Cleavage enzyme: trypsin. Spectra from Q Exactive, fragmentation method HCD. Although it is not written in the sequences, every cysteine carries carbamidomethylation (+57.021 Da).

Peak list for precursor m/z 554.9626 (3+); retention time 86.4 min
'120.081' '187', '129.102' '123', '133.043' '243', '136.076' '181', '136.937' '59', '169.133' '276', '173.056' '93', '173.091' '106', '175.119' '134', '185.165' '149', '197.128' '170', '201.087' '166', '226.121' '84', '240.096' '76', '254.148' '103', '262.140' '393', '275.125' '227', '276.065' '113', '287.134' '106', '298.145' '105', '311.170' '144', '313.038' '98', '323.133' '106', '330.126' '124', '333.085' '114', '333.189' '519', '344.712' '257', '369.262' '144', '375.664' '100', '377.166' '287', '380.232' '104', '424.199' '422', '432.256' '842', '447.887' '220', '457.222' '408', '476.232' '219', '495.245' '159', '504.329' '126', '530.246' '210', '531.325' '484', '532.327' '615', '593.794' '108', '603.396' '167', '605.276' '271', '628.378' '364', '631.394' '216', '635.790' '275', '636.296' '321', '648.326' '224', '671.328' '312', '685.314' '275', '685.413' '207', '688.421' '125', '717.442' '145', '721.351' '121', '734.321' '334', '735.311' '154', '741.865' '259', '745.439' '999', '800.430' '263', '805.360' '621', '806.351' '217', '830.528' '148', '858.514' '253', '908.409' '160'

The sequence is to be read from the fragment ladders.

The precursor's neutral mass is 1661.866 Da, given m/z 554.9626 and charge 3+.

Series: y; read from: C-terminus; start: water plus a proton (19.018):
y2 262.140: +243.122 = a mass that would fit D + K, or R + S
y3 377.166: +115.026 = D
y4 476.232: +99.066 = V
y5 605.276: +129.044 = E
y6 734.321: +129.045 = E
y7 805.360: +71.039 = A
From the final y ion to the whole peptide (MH+): 857.51 = an unread stretch

b series | from N-terminus | start H+ (1.007):
b(n) 369.262: +368.255 = an unread stretch
b(n) 532.327: +163.065 = Y
b(n) 631.394: +99.067 = V
b(n) 688.421: +57.027 = G
b(n) 745.439: +57.018 = G
b(n) 858.514: +113.075 = L/I

Combined: {368.255}YVGGLAEEVD{243.122}. These steps give only the mass of each gap. L is written for L/I.

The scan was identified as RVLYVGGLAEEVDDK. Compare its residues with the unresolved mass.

368.255 = RVL (calculated 368.254)
243.122 = DK (calculated 243.122)
Whole peptide: calculated 1661.862 Da, measured 1661.866.

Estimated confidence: confident, 99%
Ion assignments:
| m/z | ion |
|---|---|
| 745.44 | b7 |
| 805.36 | y7 |
| 532.33 | b4 |
| 262.14 | y2 |
| 734.32 | y6 |
| 377.17 | y3 |
| 605.28 | y5 |
| 344.71 | b6^2 |
| 858.51 | b8 |
| 476.23 | y4 |
| 631.39 | b5 |
| 120.08 | b2-NH3^2 |
| 136.08 | Y immonium |
| 603.40 | a5 |
| 830.53 | a8 |
| 717.44 | a7 |
| 369.26 | b3 |
| 504.33 | a4 |
| 688.42 | b6 |
| 129.10 | y1-H2O |